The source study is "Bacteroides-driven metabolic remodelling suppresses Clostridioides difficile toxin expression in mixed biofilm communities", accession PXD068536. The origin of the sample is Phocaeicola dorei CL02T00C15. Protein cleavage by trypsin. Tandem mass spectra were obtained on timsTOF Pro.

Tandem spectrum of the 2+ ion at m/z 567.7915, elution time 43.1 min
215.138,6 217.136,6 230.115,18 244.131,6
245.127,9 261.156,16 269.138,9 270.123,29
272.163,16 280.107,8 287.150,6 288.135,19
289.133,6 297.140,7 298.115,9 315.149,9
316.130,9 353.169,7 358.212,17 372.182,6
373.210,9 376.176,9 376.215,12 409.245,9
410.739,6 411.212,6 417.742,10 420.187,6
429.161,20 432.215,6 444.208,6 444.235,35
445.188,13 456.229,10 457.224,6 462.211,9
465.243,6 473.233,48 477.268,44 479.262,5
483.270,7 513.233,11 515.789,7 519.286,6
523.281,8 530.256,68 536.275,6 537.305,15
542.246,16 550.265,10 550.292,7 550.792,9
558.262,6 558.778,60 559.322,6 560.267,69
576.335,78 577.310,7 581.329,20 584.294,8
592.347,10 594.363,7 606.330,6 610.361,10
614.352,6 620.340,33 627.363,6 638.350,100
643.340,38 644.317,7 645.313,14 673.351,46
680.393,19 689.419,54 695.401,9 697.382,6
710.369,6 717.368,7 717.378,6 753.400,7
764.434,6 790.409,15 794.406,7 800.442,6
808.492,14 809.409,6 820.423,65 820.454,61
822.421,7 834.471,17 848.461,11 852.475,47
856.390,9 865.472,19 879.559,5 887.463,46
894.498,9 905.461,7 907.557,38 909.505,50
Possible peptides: {"QWFLSPDNK": "fairly high, 90%"}
Calculated monoisotopic mass: 1133.5506 Da; Intensity explained: 24%; Measured neutral mass: 1133.568 Da; Stretches of unproven order: Q1-W2, N8-K9
Fragment assignments: y2-NH3 (244.13), y2 (261.16), a2 (287.15), b2-H2O (297.14), b2-NH3 (298.12), b2 (315.15), y3 (376.18), b3-H2O (444.21), b3-NH3 (445.19), b3 (462.21), y4 (473.23), y5-H2O (542.25), b4-NH3 (558.26), parent-H2O^2+ (558.78), y5 (560.27), b5-H2O (644.32), b5-NH3 (645.31), y6 (673.35), y7 (820.42), b7-H2O (856.39)
Likely also present: EWMLVTAGTK, 2+, precursor 568.29. Ions: b2 (316.13), y5 (477.27), y6 (576.34), y7 (689.42), y8 (820.45)